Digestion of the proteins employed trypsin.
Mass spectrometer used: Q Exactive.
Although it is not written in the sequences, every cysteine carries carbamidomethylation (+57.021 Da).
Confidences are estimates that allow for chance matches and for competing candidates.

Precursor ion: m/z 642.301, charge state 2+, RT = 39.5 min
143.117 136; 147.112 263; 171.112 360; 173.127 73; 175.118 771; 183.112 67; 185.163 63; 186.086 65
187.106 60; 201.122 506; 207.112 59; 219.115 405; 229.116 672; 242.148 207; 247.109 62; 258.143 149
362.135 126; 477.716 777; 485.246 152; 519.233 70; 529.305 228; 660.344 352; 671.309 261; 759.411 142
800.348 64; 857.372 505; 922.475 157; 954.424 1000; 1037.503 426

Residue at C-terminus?
That is arginine (R).

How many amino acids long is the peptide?
It contains 11 residues.

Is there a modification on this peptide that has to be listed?
No, none to report.

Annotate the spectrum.
y(1) = 175.118, a(2) = 201.122, b(2) = 229.116, y(8)++ = 477.716, y(3) = 485.246, y(9)-H2O++ = 519.233, y(5) = 671.309, y(6) = 800.348, y(7) = 857.372, y(8) = 954.424

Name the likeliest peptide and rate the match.
IDTPGEADYFR (firm, 99%)

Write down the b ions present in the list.
b2.